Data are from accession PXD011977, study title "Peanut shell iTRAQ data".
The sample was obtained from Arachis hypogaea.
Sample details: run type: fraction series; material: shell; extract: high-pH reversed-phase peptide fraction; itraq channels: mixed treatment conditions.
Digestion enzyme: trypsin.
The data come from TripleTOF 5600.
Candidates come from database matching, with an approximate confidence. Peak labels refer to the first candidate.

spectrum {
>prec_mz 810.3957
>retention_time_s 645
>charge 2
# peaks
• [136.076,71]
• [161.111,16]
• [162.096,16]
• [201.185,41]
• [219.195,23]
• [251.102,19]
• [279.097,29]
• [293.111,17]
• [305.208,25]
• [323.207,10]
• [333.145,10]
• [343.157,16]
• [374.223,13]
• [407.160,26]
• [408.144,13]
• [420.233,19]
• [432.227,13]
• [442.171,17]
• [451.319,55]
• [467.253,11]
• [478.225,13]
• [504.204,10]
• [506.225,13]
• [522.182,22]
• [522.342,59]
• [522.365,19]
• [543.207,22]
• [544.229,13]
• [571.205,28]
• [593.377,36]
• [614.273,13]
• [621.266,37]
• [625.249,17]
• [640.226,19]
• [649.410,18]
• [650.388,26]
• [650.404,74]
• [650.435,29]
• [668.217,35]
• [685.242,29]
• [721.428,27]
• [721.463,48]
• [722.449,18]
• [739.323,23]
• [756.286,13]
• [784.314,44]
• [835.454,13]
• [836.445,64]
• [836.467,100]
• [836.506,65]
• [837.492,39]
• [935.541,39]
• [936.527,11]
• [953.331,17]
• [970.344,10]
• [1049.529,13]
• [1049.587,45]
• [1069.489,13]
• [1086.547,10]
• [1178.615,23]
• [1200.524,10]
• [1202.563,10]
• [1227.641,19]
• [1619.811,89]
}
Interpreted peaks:
  451.319 y1
  522.365 y2
  650.404 y4
  721.463 y5
  836.467 y6
  935.541 y7
  1049.587 y8
  1178.615 y9
  279.097 b2
  571.205 b4
  685.242 b5
  784.314 b6
  668.217 b5-NH3
  251.102 a2
  543.207 a4
  506.225 int YENV
  522.182 int DYEN
  136.076 immonium Y
Putative peptide: YDYENVDAGAAK(itraq8)
Probability: 99%
Could also be: none in contention
Precursor mass error: -0.8 ppm
Matched intensity: 41%
From protein: phosphoglucomutase (alpha-D-glucose-1,6-bisphosphate-dependent) (Ahy_A05g022320, A0A444Z2W0)
Position in protein: 447-458